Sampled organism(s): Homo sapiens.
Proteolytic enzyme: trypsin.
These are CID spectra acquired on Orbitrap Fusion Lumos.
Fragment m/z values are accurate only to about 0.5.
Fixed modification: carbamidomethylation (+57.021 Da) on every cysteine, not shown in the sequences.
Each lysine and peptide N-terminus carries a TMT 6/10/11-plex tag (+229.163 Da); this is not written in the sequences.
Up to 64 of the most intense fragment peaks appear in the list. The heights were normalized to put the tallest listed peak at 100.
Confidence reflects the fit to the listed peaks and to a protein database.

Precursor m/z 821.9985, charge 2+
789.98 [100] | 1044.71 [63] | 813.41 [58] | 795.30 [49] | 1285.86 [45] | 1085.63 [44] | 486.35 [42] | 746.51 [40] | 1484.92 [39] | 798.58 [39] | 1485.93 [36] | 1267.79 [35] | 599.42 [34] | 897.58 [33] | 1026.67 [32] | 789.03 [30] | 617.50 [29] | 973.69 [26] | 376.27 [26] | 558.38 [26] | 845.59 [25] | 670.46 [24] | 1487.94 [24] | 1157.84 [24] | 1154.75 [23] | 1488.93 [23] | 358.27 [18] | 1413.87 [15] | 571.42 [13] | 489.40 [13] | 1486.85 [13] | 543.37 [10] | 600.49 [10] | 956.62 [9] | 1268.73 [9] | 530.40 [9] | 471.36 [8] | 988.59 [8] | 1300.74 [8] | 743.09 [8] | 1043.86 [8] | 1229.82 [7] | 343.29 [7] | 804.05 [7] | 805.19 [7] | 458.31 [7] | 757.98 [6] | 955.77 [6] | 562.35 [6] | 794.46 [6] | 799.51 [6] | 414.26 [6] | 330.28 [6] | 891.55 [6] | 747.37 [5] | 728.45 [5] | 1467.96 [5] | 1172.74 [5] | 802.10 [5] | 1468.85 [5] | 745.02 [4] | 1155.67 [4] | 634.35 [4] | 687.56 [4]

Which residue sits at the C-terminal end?
Lysine (K)

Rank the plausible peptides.
  QQIAQVEQLK (0.99)

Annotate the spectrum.
1044.71: y7 | 813.41: precursor-H2O++ | 1285.86: y9 | 486.35: b2 | 746.51: y4 | 798.58: b5 | 1267.79: b9 | 599.42: b3 | 897.58: b6 | 1026.67: b7 | 617.50: y3 | 973.69: y6 | 376.27: y1 | 845.59: y5 | 670.46: b4 | 1157.84: y8 | 1154.75: b8 | 358.27: b1 | 571.42: a3 | 489.40: y2 | 956.62: y6-NH3 | 1268.73: b9 isotope | 471.36: y2-H2O | 458.31: a2 | 955.77: y6-H2O | 799.51: b5 isotope | 330.28: a1 | 747.37: y4 isotope | 728.45: y4-H2O | 1155.67: b8 isotope

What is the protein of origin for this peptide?
Centrosomal protein of 95 kDa (CEP95, Q96GE4), residues 589 to 598.

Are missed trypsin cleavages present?
No site was missed.